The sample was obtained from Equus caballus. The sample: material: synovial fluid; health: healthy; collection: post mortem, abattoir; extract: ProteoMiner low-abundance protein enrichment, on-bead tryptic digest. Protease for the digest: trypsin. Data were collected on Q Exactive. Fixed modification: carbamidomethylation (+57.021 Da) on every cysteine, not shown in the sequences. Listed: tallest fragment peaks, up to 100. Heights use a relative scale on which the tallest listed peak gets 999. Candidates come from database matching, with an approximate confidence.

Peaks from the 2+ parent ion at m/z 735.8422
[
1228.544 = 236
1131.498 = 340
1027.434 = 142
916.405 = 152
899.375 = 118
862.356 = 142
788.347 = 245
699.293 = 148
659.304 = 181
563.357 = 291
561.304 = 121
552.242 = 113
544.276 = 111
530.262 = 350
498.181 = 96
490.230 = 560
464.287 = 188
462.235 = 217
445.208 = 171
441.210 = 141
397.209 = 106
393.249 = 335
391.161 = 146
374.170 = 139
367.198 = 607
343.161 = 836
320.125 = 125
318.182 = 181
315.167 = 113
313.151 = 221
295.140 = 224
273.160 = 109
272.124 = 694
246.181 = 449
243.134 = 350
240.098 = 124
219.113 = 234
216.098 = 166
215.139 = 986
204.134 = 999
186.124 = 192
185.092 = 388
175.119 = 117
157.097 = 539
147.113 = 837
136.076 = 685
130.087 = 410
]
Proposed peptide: LEPSQQEEYYGK
Conf.: 0.99
Formula: C65H95N15O24; Monoisotopic mass: 1469.6674 Da; Error: +1.6 ppm; Backbone bonds with an ion: 9 of 11; Protein match: Phosphatidylcholine-sterol acyltransferase (LCAT, F6ZJP9); Position in protein: 172-183; Measured neutral mass: 1469.670 Da; Order taken from the database: L1-E2, S4-Q5
Explained peaks:
130.087,y1-NH3+
136.076,Y immonium
147.113,y1+
157.097,internal PS-CO
185.092,internal PS
186.124,y2-H2O+
204.134,y2+
215.139,a2+
216.098,internal SQ
243.134,b2+
295.140,internal PSQ-H2O
313.151,internal PSQ
367.198,y3+
441.210,internal PSQQ
530.262,y4+
659.304,y5+
699.293,internal PSQQEE
788.347,y6+
899.375,y7-NH3+
916.405,y7+
1027.434,y8-NH3+
1131.498,y9+
1228.544,y10+